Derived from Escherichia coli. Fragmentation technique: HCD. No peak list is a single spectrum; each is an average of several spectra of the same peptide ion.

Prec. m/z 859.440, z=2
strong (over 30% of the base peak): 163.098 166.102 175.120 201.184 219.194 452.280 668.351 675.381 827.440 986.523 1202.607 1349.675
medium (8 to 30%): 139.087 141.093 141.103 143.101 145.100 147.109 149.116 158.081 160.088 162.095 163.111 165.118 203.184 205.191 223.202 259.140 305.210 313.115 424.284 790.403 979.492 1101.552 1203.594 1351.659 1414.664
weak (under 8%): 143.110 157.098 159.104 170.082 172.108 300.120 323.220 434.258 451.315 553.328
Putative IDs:
- [+304.2054]-FTDM[+15.9949]IDGQTITR [0.99]
Theoretical neutral mass: 1716.8659 Da
Matched intensity: 47%
Peak identities:
  175.120 y1
  259.140 y2-NH3
  305.210 tag ion
  424.284 a1
  452.280 b1
  553.328 b2
  668.351 b3
  675.381 y6
  790.403 y7
  827.440 p-CH4SO++
  979.492 b6-CH4SO
  986.523 y9-CH4SO
  1101.552 y10-CH4SO
  1202.607 y11-CH4SO
  1203.594 y11-CH4SO iso1